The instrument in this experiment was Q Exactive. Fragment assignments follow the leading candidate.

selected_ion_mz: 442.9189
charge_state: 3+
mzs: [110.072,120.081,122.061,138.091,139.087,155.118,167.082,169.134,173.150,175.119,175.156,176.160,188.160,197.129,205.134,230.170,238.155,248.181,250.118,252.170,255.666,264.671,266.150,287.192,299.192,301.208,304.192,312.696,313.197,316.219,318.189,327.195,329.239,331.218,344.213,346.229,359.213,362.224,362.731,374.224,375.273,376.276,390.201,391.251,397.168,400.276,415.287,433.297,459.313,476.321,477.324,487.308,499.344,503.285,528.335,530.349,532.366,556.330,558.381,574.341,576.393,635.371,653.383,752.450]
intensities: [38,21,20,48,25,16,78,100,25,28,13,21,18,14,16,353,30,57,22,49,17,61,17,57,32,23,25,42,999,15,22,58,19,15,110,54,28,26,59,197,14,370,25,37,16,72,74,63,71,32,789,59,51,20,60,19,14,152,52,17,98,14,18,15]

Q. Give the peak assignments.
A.
ion	m/z
cleaved tag	230.17
b1	287.19
a2	346.23
b2	374.22
y1	376.28
a3	459.31
y2	477.32
b3	487.31
b4-H3PO4	556.33
y3-H2O	558.38
y3	576.39
b5-H3PO4	653.38
b6-H3PO4	752.45

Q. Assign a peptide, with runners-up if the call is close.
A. (tmt)-GSLS(ph)PVTK(tmt)
ID confidence: 99%

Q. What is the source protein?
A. Glutamate receptor-interacting protein 1 (GRIP1, Q9Y3R0), residues 844 to 851.

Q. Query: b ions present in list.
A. b1, b2 and b3.